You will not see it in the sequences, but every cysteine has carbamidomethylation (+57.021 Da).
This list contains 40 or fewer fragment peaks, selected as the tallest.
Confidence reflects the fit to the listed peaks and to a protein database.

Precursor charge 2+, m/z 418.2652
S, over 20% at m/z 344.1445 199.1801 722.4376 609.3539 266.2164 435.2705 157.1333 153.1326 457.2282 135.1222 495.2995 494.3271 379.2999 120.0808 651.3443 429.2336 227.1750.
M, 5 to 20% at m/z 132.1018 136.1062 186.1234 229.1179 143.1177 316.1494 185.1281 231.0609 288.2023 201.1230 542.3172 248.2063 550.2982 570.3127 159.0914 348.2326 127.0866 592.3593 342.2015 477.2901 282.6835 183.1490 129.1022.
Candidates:
  LLDDIK(+6)L: 25%
  LLDDK(+6)IL: 25%
  ILDDK(+6)LI: 25%
Peak assignments (top candidate):
ion	m/z
y1+	132.1018
a2+	199.1801
internal-LD-CO	201.1230
b2+	227.1750
internal-LD	229.1179
internal-DD	231.0609
y2-H2O+	248.2063
y2+	266.2164
b3+	342.2015
internal-LDD	344.1445
y3+	379.2999
a4+	429.2336
b4+	457.2282
y4+	494.3271
a5+	542.3172
b5+	570.3127
y5+	609.3539
y6+	722.4376

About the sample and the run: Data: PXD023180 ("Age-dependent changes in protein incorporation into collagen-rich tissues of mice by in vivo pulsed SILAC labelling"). organism=Mus musculus. Enzymatic digestion was performed using trypsin. Fragmented by HCD.